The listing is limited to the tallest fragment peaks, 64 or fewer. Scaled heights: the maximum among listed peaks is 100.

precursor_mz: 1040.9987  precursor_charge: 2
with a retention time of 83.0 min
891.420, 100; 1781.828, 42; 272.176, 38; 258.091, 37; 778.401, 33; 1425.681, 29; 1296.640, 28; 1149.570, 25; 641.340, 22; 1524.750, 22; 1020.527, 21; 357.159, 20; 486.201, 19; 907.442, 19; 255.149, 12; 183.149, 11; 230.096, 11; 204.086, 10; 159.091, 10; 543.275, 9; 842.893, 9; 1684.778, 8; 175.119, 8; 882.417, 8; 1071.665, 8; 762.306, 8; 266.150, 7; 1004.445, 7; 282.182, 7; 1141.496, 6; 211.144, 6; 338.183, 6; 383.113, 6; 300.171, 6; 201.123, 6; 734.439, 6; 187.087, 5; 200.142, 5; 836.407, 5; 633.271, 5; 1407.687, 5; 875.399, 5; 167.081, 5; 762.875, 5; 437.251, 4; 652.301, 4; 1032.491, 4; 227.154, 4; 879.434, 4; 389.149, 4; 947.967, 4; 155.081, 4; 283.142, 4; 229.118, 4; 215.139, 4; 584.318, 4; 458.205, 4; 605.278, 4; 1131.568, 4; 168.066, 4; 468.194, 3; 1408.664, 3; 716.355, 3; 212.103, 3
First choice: WIPC(+57.02)VEFELEHGFVYR (prob. 99%)
Chemical formula: C99H137N23O25S | Calculated monoisotopic mass: 2079.9877 Da | Error: -2.3 ppm | Matched intensity: 78% | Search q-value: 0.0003 | Order not shown by the fragments: none
Annotation: 175.119 is y1, 338.183 is y2, 437.251 is y3, 584.318 is y4, 641.340 is y5, 778.401 is y6, 907.442 is y7, 1020.527 is y8, 1149.570 is y9, 1296.640 is y10, 1425.681 is y11, 1524.750 is y12, 762.875 is y12²⁺, 1684.778 is y13, 842.893 is y13²⁺, 1781.828 is y14, 891.420 is y14²⁺, 947.967 is y15²⁺, 300.171 is b2, 1131.568 is y9-H2O, 1408.664 is y11-NH3, 882.417 is y14-H2O²⁺, 272.176 is a2, 1032.491 is prec-NH3²⁺, 183.149 is int IP-CO, 201.123 is int VE-CO, 211.144 is int IP, 229.118 is int VE, 230.096 is int PC(+57.02)-CO, 258.091 is int PC(+57.02), 357.159 is int PC(+57.02)V, 389.149 is int C(+57.02)VE, 486.201 is int PC(+57.02)VE, 633.271 is int PC(+57.02)VEF, 159.091 is imm. W

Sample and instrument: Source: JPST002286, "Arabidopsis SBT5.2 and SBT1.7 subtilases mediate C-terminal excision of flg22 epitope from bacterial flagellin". The sample: organism: Arabidopsis thaliana; strain: Columbia; material: leaf apoplastic fluid; genotype: wild type; extract: Lys-C/trypsin digest. Peptides were generated by digestion with trypsin. Instrument used: Q Exactive. Fragmentation used: HCD.